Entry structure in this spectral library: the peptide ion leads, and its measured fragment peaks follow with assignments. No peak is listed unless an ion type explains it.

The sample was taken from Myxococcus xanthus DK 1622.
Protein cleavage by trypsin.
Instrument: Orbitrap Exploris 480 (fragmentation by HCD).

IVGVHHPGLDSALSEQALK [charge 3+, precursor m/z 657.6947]
260.198 24 y2
270.183 13 b3
294.158 13 GVH internal
399.225 25 b8++
431.217 23 GVHH internal
583.320 15 b12-H2O++
588.338 13 y5
643.365 14 b6
648.860 20 b13++
664.862 15 y13++
675.367 39 y6
733.395 16 y14++
788.450 25 y7
801.924 18 y15++
812.421 21 b16-NH3++
859.488 10 y8
879.964 100 y17++
929.505 28 y18++
946.533 19 y9
1061.556 13 y10
1328.716 52 y13
Match confidence: high

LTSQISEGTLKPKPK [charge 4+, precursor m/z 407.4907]
274.105 3 SEG internal
284.160 12 b3-H2O
288.118 3 EGT internal
317.148 5 TSQ internal
354.250 4 y3-H2O
362.218 4 y10+++
375.152 3 SEGT internal
402.236 5 a4
412.219 17 b4-H2O
425.778 14 y8-H2O++
430.231 29 b4
434.785 43 y8++
451.304 3 y4-H2O
469.315 29 y4
490.301 25 y9-H2O++
499.307 31 y9++
526.286 3 b5-NH3
533.817 30 y10-H2O++
542.822 100 y10++
597.409 11 y5
599.364 11 y11++
654.389 3 y12-H2O++
654.881 8 y12-NH3++
710.494 8 y6
868.562 10 y8
Match confidence: high

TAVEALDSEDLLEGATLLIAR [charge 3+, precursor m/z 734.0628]
272.162 10 b3
300.154 15 AVE internal
359.240 20 y3
447.138 11 DSED internal
472.242 11 b5
472.317 19 y4
567.307 18 b6-H2O
585.417 15 y5
686.459 28 y6
757.501 21 y7
814.513 100 y8
925.563 13 y9-H2O
943.554 74 y9
1031.464 31 b10
1056.639 12 y10
1144.545 22 b11
Match confidence: high